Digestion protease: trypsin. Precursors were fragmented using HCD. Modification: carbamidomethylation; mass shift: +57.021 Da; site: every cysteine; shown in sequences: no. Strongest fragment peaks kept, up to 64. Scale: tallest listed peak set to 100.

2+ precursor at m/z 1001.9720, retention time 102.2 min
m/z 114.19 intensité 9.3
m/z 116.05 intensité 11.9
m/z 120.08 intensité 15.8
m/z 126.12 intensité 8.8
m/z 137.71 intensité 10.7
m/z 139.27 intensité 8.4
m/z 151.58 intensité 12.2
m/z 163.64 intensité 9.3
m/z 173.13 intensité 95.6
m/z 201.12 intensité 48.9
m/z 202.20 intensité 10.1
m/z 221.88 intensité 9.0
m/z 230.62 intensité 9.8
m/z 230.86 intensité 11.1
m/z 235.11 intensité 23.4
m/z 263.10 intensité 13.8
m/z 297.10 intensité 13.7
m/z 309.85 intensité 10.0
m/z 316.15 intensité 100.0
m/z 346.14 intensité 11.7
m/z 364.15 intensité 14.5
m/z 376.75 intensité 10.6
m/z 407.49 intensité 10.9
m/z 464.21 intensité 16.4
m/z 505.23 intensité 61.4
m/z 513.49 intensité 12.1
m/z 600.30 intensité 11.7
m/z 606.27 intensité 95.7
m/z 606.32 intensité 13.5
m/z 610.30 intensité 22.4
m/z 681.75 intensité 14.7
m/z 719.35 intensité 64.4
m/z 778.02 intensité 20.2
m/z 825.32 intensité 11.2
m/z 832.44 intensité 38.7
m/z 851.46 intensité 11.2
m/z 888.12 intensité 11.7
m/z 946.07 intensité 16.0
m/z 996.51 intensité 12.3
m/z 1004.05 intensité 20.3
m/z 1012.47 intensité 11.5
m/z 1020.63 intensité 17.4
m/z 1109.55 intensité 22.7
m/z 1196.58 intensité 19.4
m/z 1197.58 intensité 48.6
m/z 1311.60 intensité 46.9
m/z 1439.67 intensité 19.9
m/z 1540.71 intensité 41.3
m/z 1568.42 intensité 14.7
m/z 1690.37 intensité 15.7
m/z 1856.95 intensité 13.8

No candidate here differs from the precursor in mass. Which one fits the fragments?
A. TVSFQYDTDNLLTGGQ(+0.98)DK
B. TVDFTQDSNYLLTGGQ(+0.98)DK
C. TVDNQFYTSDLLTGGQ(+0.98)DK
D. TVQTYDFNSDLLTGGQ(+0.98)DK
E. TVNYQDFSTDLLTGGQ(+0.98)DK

B - TVDFTQDSNYLLTGGQ(+0.98)DK. b and y ions matched: 5 for A, 11 for B, 6 for C, 5 for D and 5 for E.

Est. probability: 99%
Peak identities: 120.08 imm(F); 173.13 a2; 201.12 b2; 235.11 int DF-CO; 263.10 int DF; 316.15 b3; 346.14 int DFT-H2O; 364.15 int DFT; 505.23 y5; 606.27 y6; 719.35 y7; 832.44 y8; 1109.55 y10; 1196.58 y11; 1311.60 y12; 1439.67 y13; 1540.71 y14